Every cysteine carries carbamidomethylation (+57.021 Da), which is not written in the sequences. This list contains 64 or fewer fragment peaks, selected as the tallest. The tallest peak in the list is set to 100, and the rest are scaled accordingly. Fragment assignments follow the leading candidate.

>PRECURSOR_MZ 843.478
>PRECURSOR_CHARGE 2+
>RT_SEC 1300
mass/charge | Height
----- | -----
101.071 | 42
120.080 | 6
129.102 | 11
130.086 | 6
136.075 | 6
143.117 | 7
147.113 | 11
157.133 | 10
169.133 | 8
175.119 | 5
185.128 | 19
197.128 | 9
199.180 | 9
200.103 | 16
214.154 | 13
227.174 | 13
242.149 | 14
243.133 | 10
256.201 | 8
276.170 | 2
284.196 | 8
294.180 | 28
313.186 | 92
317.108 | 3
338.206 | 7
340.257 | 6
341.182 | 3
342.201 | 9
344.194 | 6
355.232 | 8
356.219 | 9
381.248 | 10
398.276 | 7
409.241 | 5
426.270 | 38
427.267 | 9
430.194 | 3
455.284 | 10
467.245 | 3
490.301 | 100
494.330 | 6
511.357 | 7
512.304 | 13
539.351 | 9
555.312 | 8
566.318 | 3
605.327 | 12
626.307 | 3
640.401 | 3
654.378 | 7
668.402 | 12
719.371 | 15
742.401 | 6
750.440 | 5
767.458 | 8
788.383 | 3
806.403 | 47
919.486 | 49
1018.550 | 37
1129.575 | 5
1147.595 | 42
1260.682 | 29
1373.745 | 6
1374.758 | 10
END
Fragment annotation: 147.113 is y1 +K, 294.180 is y2 +F, 490.301 is y4 +PV, 605.327 is y5 +D, 719.371 is y6 +N, 806.403 is y7 +S, 919.486 is y8 +I, 1018.550 is y9 +V, 1147.595 is y10 +E, 1260.682 is y11 +L, 185.128 is b2 +LA, 313.186 is b3 +Q, 426.270 is b4 +L, 539.351 is b5 +L, 668.402 is b6 +E, 767.458 is b7 +V, 129.102 is y1-H2O, 130.086 is y1-NH3, 276.170 is y2-H2O, 1129.575 is y10-H2O, 409.241 is b4-NH3, 750.440 is b7-NH3, 1374.758 is b13-H2O, 157.133 is a2, 398.276 is a4, 511.357 is a5, 640.401 is a6, 169.133 is PV-CO internal, 197.128 is PV internal, 199.180 is LL-CO internal, 200.103 is AQ internal, 214.154 is QL-CO internal, 227.174 is LL internal, 242.149 is QL internal, 243.133 is LE internal, 317.108 is SND internal, 338.206 is LLE-H2O internal, 342.201 is LEV internal, 344.194 is PVF internal, 355.232 is QLL internal, 356.219 is LLE internal, 430.194 is ISND internal, 455.284 is LLEV internal, 101.071 is immonium Q, 120.080 is immonium F
Putative IDs:
1. LAQLLEVISNDPVFK	99%
PTMs: none; Calculated mass: 1684.9400 Da; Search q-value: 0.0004; Protein match: Alpha-actinin A (abpA, P05095); Location: 56-70; Taxon: Dictyostelium discoideum; Precursor neutral mass: 1684.941 Da; Stretches of unproven order: L1-A2, P12-V13

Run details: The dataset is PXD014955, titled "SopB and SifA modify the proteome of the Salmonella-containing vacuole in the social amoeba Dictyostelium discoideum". The study covers Dictyostelium discoideum and Salmonella enterica subsp. enterica serovar Typhimurium str. 14028S. Recorded for this sample: fraction: gel slice 3. The protease used was trypsin. These are HCD spectra acquired on Q Exactive.